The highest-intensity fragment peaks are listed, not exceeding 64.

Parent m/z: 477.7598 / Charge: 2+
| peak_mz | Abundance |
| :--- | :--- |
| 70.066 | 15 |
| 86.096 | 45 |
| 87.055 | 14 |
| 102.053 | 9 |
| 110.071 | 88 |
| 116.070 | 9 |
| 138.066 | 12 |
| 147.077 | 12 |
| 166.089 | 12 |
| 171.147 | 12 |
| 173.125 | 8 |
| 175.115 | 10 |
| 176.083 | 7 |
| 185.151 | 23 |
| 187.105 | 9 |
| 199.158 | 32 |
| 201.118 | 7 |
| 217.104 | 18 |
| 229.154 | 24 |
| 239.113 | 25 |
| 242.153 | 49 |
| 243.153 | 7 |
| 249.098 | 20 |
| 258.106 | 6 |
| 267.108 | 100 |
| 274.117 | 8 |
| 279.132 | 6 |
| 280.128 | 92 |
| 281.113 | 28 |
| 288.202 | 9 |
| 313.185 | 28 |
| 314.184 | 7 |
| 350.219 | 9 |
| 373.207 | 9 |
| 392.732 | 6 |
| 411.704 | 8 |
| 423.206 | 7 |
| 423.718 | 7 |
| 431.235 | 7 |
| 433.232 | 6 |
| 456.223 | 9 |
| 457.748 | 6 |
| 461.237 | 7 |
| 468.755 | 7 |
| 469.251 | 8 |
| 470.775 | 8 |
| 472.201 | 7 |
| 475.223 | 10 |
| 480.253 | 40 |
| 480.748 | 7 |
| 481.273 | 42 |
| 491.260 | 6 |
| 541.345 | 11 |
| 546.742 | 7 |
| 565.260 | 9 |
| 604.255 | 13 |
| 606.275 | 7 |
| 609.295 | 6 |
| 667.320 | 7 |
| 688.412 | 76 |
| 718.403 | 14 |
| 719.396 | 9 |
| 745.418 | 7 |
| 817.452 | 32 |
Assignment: HEFGPVLR (confident, 99%)
Mods: none
Formula: C44H67N13O11
Calculated monoisotopic mass: 953.5083 Da
Protein: Na(+)-translocating NADH-quinone reductase subunit A (nqrA, G4STG3)
Protein positions: 433-440
Protein's organism: Methylotuvimicrobium alcaliphilum
Precursor neutral mass: 953.505 Da
Peaks accounted for: imm(P) 70.066, imm(L/I) 86.096, imm(H) 110.071, a2 239.113, b2-H2O 249.098, b2 267.108, y2 288.202, p-H2O^2 468.755, p-NH3^2 469.251, y5 541.345, b6 667.320, y6 688.412, y7 817.452

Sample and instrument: The sample analysed here came from Methylotuvimicrobium alcaliphilum 20Z. The study asks how a Methylotuvimicrobium alcaliphilum strain adapted by laboratory evolution to tolerate rhamnolipids differs from its parent when grown on methane without rhamnolipids. The wild-type and adapted (DASS) strains were grown in triplicate in Pi medium under methane–air, and cells were harvested at 24 and 48 h for whole-proteome analysis. Proteomic results were combined with metabolite and fatty acid measurements. The sample: material: cells; medium: Pi medium with methane. Protein cleavage by trypsin. Instrument for these spectra: 6550 iFunnel Q-TOF LC/MS.